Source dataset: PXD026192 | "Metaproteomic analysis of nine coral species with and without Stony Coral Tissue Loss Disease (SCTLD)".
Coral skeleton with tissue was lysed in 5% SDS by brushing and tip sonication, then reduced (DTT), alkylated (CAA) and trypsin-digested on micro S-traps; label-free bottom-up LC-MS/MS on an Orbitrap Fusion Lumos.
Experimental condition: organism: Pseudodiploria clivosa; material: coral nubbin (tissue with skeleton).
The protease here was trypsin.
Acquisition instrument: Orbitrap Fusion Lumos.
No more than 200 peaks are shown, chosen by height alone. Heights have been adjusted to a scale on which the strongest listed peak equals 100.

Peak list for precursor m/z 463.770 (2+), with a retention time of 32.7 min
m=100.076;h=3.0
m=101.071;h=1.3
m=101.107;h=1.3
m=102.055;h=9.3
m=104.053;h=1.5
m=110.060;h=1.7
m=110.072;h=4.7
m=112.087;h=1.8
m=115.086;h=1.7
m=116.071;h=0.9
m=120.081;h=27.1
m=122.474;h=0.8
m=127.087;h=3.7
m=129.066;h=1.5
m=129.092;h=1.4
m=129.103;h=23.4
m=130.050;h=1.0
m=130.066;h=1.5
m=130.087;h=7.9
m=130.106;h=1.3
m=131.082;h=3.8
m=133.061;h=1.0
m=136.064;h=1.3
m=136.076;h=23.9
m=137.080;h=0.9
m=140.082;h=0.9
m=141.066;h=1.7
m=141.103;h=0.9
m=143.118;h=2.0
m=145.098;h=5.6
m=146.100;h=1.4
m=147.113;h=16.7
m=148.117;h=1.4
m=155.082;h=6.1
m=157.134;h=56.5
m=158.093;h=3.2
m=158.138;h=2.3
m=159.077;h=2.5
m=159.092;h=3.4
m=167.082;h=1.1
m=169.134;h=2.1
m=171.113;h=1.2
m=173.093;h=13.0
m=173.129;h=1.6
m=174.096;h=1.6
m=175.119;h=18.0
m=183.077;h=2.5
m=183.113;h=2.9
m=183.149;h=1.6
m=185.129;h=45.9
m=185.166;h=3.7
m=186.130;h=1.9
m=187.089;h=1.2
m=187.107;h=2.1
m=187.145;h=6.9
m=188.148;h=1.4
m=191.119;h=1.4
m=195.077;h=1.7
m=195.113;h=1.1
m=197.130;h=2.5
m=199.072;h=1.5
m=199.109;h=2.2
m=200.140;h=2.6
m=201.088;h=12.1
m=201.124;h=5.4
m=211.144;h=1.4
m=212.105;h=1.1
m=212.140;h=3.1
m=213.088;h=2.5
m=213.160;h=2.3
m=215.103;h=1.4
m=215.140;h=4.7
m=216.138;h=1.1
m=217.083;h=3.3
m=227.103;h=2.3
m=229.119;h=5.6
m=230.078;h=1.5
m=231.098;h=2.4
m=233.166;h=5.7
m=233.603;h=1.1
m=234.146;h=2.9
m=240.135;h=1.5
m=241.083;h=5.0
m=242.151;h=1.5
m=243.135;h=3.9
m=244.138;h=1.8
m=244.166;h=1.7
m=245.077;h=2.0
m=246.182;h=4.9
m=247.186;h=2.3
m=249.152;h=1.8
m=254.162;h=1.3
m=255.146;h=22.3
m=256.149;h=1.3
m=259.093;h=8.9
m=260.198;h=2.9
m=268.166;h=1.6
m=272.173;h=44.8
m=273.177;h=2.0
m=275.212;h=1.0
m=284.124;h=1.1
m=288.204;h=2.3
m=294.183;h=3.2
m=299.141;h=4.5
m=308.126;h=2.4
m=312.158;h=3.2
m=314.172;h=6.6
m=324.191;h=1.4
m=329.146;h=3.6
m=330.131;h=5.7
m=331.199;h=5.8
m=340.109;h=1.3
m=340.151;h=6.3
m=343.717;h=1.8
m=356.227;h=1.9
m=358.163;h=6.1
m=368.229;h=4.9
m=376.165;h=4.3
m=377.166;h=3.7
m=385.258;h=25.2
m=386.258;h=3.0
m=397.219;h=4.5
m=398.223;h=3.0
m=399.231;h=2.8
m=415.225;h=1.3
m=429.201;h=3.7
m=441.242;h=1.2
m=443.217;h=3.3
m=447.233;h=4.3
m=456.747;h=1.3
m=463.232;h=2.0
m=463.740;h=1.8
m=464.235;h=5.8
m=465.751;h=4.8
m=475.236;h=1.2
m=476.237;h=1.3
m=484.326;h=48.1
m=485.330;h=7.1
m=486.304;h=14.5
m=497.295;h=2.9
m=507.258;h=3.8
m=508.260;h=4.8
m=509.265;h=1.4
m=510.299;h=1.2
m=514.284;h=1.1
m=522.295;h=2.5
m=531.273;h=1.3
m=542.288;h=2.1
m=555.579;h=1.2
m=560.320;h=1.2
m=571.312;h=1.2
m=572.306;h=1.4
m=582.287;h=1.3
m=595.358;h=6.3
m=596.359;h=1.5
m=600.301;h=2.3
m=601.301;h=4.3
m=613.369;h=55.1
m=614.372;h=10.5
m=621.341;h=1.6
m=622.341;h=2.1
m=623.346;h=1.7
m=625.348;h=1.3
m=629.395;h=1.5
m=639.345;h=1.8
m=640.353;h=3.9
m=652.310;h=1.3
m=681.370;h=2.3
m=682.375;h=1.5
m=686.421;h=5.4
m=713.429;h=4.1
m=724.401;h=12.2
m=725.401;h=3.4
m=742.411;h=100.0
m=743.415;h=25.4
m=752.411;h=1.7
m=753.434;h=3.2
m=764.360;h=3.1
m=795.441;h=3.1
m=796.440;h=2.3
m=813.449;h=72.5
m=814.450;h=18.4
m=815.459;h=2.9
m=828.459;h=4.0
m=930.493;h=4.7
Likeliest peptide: LAEEVLPR
Probability: 99%
Alternative assignments: none in contention
PTMs: none
Monoisotopic mass: 925.5233 Da
Backbone bonds with an ion: 7 of 7
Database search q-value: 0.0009
Fragment matches: 102.06 imm(E), 112.09 imm(R-NH3), 157.13 a2, 158.09 y1-NH3, 158.14 a2 13C, 173.09 int AE-CO, 174.10 int AE-CO 13C, 175.12 y1, 183.08 int AE-H2O, 183.15 int LP-CO, 185.13 b2, 185.17 int VL-CO, 186.13 b2 13C, 201.09 int AE, 201.12 int EV-CO, 211.14 int LP, 213.16 int VL, 229.12 int EV, 231.10 int EE-CO, 241.08 int EE-H2O, 254.16 y2-H2O, 255.15 y2-NH3, 256.15 y2-NH3 13C, 259.09 int EE, 272.17 y2, 273.18 y2 13C, 314.17 b3, 330.13 int AEE, 340.15 int EEV-H2O, 358.16 int EEV, 368.23 y3-NH3, 385.26 y3, 386.26 y3 13C, 429.20 int AEEV, 443.22 b4, 484.33 y4, 485.33 y4 13C, 542.29 b5, 595.36 y5-H2O, 596.36 y5-H2O 13C, 613.37 y5, 614.37 y5 13C, 724.40 y6-H2O, 725.40 y6-H2O 13C, 742.41 y6, 743.42 y6 13C, 795.44 y7-H2O, 796.44 y7-H2O 13C, 813.45 y7, 814.45 y7 13C, 815.46 y7 13C2